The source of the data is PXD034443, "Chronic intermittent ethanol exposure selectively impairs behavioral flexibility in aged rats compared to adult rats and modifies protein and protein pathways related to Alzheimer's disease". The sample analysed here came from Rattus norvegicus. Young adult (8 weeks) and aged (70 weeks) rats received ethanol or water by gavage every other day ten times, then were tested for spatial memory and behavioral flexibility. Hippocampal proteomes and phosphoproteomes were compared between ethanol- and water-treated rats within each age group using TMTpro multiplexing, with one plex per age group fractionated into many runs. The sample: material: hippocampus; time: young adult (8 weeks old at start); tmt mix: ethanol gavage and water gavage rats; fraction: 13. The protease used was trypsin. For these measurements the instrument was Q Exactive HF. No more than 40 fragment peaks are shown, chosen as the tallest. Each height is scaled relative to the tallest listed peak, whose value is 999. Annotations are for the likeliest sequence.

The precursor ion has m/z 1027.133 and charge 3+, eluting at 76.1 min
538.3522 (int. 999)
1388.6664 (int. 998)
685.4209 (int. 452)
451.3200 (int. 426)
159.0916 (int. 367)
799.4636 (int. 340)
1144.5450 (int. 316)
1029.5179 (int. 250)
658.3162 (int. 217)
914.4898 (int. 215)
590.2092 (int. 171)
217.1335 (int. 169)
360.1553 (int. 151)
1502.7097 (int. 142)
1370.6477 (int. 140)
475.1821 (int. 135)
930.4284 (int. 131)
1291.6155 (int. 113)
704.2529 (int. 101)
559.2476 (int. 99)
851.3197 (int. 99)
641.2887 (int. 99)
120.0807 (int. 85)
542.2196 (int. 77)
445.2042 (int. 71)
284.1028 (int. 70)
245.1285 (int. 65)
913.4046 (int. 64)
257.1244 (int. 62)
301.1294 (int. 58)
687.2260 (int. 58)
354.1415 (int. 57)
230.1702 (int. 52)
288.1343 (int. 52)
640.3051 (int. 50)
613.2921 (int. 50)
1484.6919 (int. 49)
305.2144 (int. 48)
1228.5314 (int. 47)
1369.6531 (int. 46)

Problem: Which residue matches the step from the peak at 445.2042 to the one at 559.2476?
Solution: Gap: 114.0434 | Match: asparagine (N) | Residue mass: 114.0429

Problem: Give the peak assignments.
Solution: {"y1 +K(tmtpro)": 451.32, "y2 +S": 538.35, "y3 +F": 685.42, "y4 +N": 799.46, "y5 +D": 914.49, "y6 +D": 1029.52, "y7 +D": 1144.55, "y8 +F": 1291.62, "y9 +P": 1388.67, "y10 +N": 1502.71, "b4": 445.20, "b5 +N": 559.25, "b6 +V": 658.32, "b9 +SNA": 930.43, "y9-H2O": 1370.65, "y10-H2O": 1484.69, "b5-NH3": 542.22, "b6-H2O": 640.31, "b6-NH3": 641.29, "b9-NH3": 913.40, "internal PF-CO": 217.13, "internal PF": 245.13, "internal QQ": 257.12, "internal TW": 288.13, "internal WN": 301.13, "internal PFD": 360.16, "internal PFDD": 475.18, "internal PFDDD": 590.21, "internal PFDDDN": 704.25, "imm. F": 120.08, "imm. W": 159.09, "whole tag": 305.21}

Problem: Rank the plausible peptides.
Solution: TSQQNVSNASEGSTWNPFDDDNFSK(tmtpro) (prob. 0.99)

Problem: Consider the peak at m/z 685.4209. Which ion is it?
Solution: You are looking at y3 at m/z 685.4209, which corresponds to the last 3 residues (FSK), charge 1+.